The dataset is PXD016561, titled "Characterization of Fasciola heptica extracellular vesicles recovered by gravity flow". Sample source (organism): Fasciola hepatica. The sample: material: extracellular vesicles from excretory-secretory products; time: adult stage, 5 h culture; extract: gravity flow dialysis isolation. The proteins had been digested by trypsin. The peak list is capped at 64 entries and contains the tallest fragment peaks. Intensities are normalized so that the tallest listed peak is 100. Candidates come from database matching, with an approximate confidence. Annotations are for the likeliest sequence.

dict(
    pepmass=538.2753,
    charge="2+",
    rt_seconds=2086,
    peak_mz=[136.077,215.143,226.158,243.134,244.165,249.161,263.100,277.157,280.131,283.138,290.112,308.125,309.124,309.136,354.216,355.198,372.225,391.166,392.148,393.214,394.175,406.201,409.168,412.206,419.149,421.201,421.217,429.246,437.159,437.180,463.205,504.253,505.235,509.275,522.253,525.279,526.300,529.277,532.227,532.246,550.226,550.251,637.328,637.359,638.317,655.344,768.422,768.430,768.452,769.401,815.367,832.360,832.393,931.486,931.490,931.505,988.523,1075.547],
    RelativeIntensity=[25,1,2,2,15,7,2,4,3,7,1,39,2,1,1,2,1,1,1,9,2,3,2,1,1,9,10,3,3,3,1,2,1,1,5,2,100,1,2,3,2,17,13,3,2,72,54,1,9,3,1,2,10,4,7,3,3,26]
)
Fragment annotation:
* 244.17 = y2 +PK
* 372.23 = y3 +Q
* 429.25 = y4 +G
* 526.30 = y5 +P
* 655.34 = y6 +E
* 768.42 = y7 +I
* 931.49 = y8 +Y
* 988.52 = y9 +G
* 308.13 = b3 +SGY
* 550.25 = b5 +IE
* 832.39 = b8 +PGQ
* 354.22 = y3-H2O
* 355.20 = y3-NH3
* 509.28 = y5-NH3
* 637.33 = y6-H2O
* 638.32 = y6-NH3
* 290.11 = b3-H2O
* 532.25 = b5-H2O
* 815.37 = b8-NH3
* 280.13 = a3
* 529.28 = prec-H2O^2
* 1075.55 = prec
* 243.13 = int IE
* 249.16 = int YI-CO
* 277.16 = int YI
* 283.14 = int PGQ
* 406.20 = int YIE
* 136.08 = imm Y
Best hit: SGYIEPGQPK
Conf.: confident
Close rivals: none
Calculated mass: 1074.5346 Da
Matched intensity: 82%
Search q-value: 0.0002
Taxon: Fasciola hepatica
Order not fixed by the main ion series: P9-K10